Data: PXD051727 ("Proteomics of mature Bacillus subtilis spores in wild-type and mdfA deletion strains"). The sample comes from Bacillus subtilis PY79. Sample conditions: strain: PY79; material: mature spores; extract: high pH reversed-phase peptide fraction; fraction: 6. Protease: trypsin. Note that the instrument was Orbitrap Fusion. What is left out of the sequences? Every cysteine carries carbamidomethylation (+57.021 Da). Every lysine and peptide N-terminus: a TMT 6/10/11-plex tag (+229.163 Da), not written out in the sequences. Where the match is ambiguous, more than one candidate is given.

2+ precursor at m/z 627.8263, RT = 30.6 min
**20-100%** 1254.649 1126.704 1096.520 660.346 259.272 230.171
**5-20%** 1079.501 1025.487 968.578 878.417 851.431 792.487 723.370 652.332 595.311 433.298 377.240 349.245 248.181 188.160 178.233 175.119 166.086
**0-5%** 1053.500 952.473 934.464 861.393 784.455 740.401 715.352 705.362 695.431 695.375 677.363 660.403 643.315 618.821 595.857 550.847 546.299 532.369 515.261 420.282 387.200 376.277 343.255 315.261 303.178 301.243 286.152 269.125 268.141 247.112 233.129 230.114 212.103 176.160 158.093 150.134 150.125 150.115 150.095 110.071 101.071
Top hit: FW(diox)GAQTQR
Reliability: good
Modifications: dioxidation on W2 | Chemical formula: C53[13C]4H84N15[15N]O16 | Monoisotopic mass: 1253.6356 Da | Precursor error: +2.0 ppm | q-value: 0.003 | Source protein: Fumarate hydratase class II (fumC, P07343) | Residues: 20-27 | Taxon: Bacillus subtilis
Peaks accounted for: 175.119 (y1), 303.178 (y2), 660.346 (y6), 878.417 (y7), 377.240 (b1), 595.311 (b2), 652.332 (b3), 723.370 (b4), 851.431 (b5), 952.473 (b6), 158.093 (y1-NH3), 286.152 (y2-NH3), 387.200 (y3-NH3), 515.261 (y4-NH3), 643.315 (y6-NH3), 861.393 (y7-NH3), 705.362 (b4-H2O), 934.464 (b6-H2O), 349.245 (a1), 695.375 (a4), 618.821 (prec-H2O++), 1254.649 (prec), 101.071 (Q immonium), 230.171 (intact tag)